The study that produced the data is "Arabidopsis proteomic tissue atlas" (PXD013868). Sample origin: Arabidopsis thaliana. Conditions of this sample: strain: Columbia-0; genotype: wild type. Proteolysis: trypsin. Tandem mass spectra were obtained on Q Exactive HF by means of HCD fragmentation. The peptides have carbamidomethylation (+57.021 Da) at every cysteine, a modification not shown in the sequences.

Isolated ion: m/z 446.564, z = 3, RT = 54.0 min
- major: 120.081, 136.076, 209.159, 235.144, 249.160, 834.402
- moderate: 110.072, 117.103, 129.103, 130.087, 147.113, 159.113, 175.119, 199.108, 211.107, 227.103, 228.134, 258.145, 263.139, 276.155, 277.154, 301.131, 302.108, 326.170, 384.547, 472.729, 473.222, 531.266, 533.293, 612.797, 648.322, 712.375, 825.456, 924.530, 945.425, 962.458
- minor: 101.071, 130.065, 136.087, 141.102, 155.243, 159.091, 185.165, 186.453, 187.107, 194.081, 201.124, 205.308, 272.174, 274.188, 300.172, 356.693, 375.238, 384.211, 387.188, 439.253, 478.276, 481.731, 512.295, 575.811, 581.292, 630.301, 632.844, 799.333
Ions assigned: 147.11 (y(1) +K), 276.16 (y(2) +E), 533.29 (y(4) +KE), 648.32 (y(5) +D), 834.40 (y(6) +W), 962.46 (y(7) +Q), 481.73 (y(7)²⁺), 531.27 (y(8)²⁺ +V), 612.80 (y(9)²⁺ +Y), 277.15 (b(2) +LY), 129.10 (y(1)-H2O), 130.09 (y(1)-NH3), 258.15 (y(2)-H2O), 387.19 (y(3)-H2O), 630.30 (y(5)-H2O), 945.43 (y(7)-NH3), 472.73 (y(7)-H2O²⁺), 473.22 (y(7)-NH3²⁺), 249.16 (a(2)), 228.13 (int VQ), 235.14 (int YV-CO), 263.14 (int YV), 101.07 (imm. Q), 136.08 (imm. Y), 159.09 (imm. W)
Proposed sequence: LYVQWDKEEK (0.99)
Elemental formula: C62H92N14O19
Calculated mass: 1336.6663 Da
Explained intensity: 59%
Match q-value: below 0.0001
Order not fixed by the main ion series: K7-E8
Probably mixed in: VSPEVIAEHTVR/3 at m/z 446.24, with 175.12 (y(1)), 187.11 (b(2)), 274.19 (y(2)), 375.24 (y(3)), 512.30 (y(4)), 712.38 (y(6)), 825.46 (y(7)), 924.53 (y(8))